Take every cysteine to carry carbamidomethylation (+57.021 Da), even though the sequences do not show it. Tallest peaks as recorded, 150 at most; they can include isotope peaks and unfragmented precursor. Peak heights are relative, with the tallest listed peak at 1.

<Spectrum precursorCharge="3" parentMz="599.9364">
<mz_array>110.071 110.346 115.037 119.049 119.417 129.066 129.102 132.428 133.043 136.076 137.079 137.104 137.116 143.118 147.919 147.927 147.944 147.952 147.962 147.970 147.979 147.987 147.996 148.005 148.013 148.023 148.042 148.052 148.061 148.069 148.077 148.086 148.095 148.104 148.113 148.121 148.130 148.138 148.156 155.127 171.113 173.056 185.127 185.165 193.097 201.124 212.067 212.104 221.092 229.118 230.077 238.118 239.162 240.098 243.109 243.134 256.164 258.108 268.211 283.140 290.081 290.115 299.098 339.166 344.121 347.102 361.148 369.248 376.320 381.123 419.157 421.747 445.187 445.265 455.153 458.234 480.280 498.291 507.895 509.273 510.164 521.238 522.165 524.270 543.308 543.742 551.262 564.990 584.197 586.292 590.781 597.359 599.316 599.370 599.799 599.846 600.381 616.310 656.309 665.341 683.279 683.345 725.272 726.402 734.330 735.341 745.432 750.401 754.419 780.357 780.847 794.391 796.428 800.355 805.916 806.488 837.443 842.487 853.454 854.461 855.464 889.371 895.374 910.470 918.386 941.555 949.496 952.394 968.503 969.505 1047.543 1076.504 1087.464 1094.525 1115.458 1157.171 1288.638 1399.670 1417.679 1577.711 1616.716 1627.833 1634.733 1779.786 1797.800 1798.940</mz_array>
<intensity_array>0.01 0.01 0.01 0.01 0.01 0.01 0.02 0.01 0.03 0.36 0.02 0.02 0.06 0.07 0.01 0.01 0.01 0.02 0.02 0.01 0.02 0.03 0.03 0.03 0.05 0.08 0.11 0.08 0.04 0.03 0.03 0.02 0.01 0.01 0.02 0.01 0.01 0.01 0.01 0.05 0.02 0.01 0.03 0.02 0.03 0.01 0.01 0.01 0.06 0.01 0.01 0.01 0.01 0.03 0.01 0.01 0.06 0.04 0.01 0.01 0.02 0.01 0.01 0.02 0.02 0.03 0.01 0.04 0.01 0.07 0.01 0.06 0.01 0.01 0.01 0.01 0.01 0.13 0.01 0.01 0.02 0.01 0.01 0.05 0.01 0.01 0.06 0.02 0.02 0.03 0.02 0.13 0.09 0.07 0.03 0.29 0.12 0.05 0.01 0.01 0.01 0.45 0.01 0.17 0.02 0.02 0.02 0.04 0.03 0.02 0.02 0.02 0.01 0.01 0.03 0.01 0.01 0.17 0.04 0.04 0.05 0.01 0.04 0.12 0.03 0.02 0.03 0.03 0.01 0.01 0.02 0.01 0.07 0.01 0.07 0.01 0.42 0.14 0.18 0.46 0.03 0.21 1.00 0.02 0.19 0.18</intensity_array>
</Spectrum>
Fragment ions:
110.071 → immonium H
129.066 → internal GA
133.043 → immonium C(cam)
136.076 → immonium Y
137.079 → immonium Y M+1
137.116 → y1-H2O
143.118 → internal GL-CO
155.127 → y1
171.113 → internal GL
193.097 → a2
221.092 → b2
290.081 → internal CE
347.102 → internal GCE
381.123 → b3
458.234 → y4
510.164 → b4
524.270 → y11²⁺
586.292 → y6
616.310 → y13²⁺
665.341 → y7-H2O
683.345 → y7
780.357 → y16-H2O²⁺
780.847 → y16-NH3²⁺
796.428 → y8
853.454 → y9
854.461 → y9 M+1
910.470 → y10
1087.464 → a11
1115.458 → b11
1288.638 → y14
1399.670 → y15-H2O
1417.679 → y15
1577.711 → y16
1616.716 → y17-H2O
1634.733 → y17
1797.800 → prec
Best candidate: YGCEGPSHGGLPGASSEK[Label:13C(6)15N(2)] (99%)
Molecular formula: C68[13C]6H112N20[15N]2O28S; Calculated mass: 1796.7879 Da; Precursor error: -0.3 ppm; Matched intensity: 54%; Cleavages seen: 13 of 17; Protein: Nuclear factor NF-kappa-B p100 subunit (NFKB2, Q00653); Location: 55-72; Neutral mass: 1796.787 Da

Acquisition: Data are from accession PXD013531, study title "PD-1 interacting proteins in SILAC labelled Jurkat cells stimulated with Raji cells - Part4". The origin of the sample is Homo sapiens. Conditions of this sample: strain: Jurkat T cells with heavy-labelled Raji B cells; material: PD-1-OST affinity-purified complexes from cell lysate; extract: Strep-Tactin affinity purification. enzyme=trypsin. Data were collected on Orbitrap Fusion Lumos. Charge deconvolution was applied to those fragments whose charge was readable.